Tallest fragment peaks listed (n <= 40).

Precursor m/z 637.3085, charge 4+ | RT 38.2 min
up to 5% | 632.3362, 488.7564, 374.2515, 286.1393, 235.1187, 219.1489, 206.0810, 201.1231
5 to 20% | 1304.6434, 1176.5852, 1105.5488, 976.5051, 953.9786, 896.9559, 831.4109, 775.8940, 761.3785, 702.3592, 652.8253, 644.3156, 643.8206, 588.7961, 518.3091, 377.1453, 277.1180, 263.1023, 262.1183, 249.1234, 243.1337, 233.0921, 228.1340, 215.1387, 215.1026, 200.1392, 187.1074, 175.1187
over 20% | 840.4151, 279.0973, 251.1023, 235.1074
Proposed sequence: DYVDFNIEFVQAESKEEEKAR, near certain
Molecular formula: C112H168N28O40
Monoisotopic mass: 2545.1973 Da
Precursor error: +3.0 ppm
Matched intensity: 92%
Bond coverage: 14 of 20
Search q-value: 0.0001
Measured neutral mass: 2545.205 Da
Residues whose order the peaks leave open: D1-Y2, V3-F5, S14-K15, K19-A20
Peak identities: 175.12 [y1]; 374.25 [y3]; 632.34 [y5]; 761.38 [y6]; 976.51 [y8]; 488.76 [y8^2+]; 1105.55 [y9]; 1176.59 [y10]; 588.80 [y10^2+]; 1304.64 [y11]; 652.83 [y11^2+]; 702.36 [y12^2+]; 775.89 [y13^2+]; 840.42 [y14^2+]; 896.96 [y15^2+]; 953.98 [y16^2+]; 279.10 [b2]; 643.82 [y11-18^2+]; 644.32 [y11-17^2+]; 831.41 [y14-18^2+]; 251.10 [a2]; 187.11 [internal VD-28]; 200.14 [internal KA]; 215.10 [internal VD]; 215.14 [internal IE-28]; 228.13 [internal NI]; 235.11 [internal DF-28]; 243.13 [internal IE]; 249.12 [internal EF-28]; 262.12 [internal FN]; 263.10 [internal DF]; 277.12 [internal EF]; 377.15 [internal DFN]

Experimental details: Source species: Roseburia intestinalis L1-82. Conditions of this sample: strain: L1-82; genome: PRJNA30005; medium: YCFA with 0.5% glucose; time: mid-exponential phase. The protease here was trypsin. Fragmentation by HCD; spectra measured on Q Exactive.